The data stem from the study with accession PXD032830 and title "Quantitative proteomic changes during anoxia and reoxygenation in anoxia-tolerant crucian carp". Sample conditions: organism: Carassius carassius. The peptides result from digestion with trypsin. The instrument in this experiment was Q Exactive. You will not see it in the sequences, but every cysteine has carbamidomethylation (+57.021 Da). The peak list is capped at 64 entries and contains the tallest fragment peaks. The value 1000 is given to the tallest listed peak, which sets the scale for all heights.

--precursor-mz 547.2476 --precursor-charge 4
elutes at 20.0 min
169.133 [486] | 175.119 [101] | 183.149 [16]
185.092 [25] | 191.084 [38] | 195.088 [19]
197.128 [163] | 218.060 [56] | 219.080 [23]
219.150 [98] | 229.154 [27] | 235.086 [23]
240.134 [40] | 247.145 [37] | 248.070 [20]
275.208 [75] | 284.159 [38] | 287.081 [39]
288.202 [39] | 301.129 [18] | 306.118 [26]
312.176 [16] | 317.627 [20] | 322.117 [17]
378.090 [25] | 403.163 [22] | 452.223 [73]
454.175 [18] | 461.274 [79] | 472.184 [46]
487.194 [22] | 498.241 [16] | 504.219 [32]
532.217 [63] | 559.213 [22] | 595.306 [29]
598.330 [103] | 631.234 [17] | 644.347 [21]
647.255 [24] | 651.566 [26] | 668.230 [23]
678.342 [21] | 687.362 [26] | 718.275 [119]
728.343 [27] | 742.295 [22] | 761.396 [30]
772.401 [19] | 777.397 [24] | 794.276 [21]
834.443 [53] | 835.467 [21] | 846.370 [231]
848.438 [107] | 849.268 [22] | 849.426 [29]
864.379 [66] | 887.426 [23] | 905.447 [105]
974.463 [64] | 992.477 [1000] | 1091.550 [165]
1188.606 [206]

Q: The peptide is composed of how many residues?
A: Residue count: 20.

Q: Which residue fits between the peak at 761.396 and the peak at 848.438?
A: A residue mass of 87.032, that of serine (S), matches the observed gap of 87.042.

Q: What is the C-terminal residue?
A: Lysine, symbol K.

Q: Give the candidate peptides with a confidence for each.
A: MSTTSCGCLPVSGSYHGEKK [secure]

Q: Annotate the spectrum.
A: 169.133 [int. PV-CO] | 191.084 [a2+] | 195.088 [int. HG] | 197.128 [int. PV] | 218.060 [int. CG] | 219.080 [b2+] | 248.070 [int. SC] | 275.208 [y2+] | 284.159 [int. PVS] | 301.129 [int. YH] | 378.090 [int. CGC] | 403.163 [b4-H2O+] | 452.223 [int. HGEK] | 461.274 [y4+] | 487.194 [int. YHGE] | 598.330 [y5+] | 668.230 [b6+] | 761.396 [y6+] | 848.438 [y7+] | 887.426 [y8-H2O+] | 905.447 [y8+] | 974.463 [y9-H2O+] | 992.477 [y9+] | 1091.550 [y10+] | 1188.606 [y11+]

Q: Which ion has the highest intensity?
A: Peak at m/z 992.477, assigned y9+: the last 9 residues (SGSYHGEKK), charge 1+.